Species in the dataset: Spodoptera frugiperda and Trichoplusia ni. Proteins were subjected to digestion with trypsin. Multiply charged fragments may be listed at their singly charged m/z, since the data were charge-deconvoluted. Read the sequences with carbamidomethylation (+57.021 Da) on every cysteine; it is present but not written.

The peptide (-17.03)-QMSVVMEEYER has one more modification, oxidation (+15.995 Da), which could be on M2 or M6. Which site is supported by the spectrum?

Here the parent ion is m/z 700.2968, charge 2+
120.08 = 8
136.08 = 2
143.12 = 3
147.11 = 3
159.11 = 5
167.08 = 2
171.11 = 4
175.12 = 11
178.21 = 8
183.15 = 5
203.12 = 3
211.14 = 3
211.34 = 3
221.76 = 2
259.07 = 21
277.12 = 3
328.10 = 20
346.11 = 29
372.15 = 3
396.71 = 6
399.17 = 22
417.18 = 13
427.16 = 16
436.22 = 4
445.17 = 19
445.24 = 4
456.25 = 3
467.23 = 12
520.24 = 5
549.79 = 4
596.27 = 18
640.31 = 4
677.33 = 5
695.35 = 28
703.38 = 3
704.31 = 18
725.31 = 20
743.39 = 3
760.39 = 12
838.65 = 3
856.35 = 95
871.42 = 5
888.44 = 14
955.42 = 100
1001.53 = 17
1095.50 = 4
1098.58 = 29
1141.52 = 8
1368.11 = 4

The fragment evidence, b3 at 346.11, y6 at 856.35 and y7 at 955.42, agrees with M2 but not with M6. Position of the modification: M2. Written out: (-17.03)-QM(+15.99)SVVMEEYER.

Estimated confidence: near certain
Interpreted peaks:
* 136.08 = imm Y
* 175.12 = y1
* 259.07 = b2
* 328.10 = b3-H2O
* 346.11 = b3
* 417.18 = a4
* 427.16 = b4-H2O
* 445.17 = b4
* 467.23 = y3
* 596.27 = y4
* 725.31 = y5
* 856.35 = y6
* 955.42 = y7
* 1141.52 = y9